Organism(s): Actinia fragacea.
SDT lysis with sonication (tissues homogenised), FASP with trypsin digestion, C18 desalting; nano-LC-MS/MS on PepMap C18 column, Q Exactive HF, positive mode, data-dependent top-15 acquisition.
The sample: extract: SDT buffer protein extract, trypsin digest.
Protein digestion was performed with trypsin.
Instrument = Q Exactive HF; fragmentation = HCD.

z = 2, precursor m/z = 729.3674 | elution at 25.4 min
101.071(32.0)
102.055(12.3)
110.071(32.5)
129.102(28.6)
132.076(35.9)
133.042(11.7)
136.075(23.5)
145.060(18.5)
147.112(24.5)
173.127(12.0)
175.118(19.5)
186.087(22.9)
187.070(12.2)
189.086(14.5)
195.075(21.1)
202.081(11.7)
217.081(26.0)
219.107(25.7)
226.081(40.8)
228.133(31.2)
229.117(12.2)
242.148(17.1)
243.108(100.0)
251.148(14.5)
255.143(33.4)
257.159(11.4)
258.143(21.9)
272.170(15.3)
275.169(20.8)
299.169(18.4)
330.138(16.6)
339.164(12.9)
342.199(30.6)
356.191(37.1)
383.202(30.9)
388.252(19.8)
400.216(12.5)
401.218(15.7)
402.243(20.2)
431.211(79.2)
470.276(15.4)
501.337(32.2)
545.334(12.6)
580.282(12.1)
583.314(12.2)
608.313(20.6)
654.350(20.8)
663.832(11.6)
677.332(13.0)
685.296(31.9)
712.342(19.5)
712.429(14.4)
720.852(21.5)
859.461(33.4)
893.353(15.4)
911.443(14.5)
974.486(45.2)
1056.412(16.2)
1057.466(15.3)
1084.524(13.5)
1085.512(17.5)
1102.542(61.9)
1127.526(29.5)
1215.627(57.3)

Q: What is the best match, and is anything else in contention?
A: NQLQDAQDRLEK (secure)

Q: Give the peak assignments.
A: 101.071 = imm(Q), 102.055 = imm(E), 129.102 = y1-H2O, 147.112 = y1, 226.081 = b2-NH3, 243.108 = b2, 258.143 = y2-H2O, 339.164 = b3-NH3, 356.191 = b3, 545.334 = y4, 608.313 = y10 2+, 663.832 = y11-NH3 2+, 720.852 = parent-NH3 2+, 859.461 = y7, 974.486 = y8, 1084.524 = y9-H2O, 1085.512 = y9-NH3, 1102.542 = y9, 1215.627 = y10

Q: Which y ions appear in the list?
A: y1, y4, y7, y8, y9 and y10.

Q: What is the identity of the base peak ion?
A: Peak at m/z 243.108, assigned b2: the first 2 residues (NQ), charge 1+.

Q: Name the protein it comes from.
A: Major antigen-like (LOC116302485, A0A6P8ILG1, Actinia tenebrosa), residues 1333 to 1344.

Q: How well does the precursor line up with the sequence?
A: The m/z should be 729.3708 in theory, so the error is -4.6 ppm.